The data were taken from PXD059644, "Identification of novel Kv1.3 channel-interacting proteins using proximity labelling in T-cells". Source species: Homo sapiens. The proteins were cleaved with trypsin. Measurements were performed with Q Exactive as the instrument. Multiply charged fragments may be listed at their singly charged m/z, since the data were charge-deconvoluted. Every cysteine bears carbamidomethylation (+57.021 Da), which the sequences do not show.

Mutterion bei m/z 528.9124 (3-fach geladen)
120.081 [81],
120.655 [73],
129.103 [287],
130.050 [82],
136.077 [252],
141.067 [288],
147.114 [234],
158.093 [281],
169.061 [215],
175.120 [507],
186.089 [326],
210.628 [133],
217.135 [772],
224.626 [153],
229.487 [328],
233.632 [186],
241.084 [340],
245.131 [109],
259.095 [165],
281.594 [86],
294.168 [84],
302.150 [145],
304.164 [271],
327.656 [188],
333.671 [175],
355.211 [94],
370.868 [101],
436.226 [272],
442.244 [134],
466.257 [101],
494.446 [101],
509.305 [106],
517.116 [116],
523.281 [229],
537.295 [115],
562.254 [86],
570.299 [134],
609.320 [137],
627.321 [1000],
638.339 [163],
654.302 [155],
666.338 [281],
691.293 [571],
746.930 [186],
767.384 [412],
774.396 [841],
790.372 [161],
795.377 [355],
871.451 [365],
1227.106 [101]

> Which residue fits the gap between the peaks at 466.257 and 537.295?
The spacing comes out at 71.038. That corresponds to alanine (A), residue mass 71.037.

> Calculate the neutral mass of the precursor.
With 1.00728 as the proton mass, (m/z − 1.00728) × 3 = 1583.715 Da.

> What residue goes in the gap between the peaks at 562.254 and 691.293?
Gap 129.039: glutamate (E), residue mass 129.043.

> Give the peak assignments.
y_1-17 at 158.093 | y_1 at 175.120 | b_4-18^2 at 224.626 | b_4^2 at 233.632 | b_2 at 294.168 | y_2 at 304.164 | b_6^2 at 333.671 | b_4 at 466.257 | b_5 at 537.295 | y_4 at 562.254 | a_6 at 638.339 | b_6 at 666.338 | y_5 at 691.293 | a_7 at 767.384 | y_6 at 790.372 | b_7 at 795.377

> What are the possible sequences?
RHATAEEVEEEER (confidence 0.99)

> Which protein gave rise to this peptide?
Ribosome biogenesis protein BRX1 homolog (BRIX1, Q8TDN6), residues 32 to 44.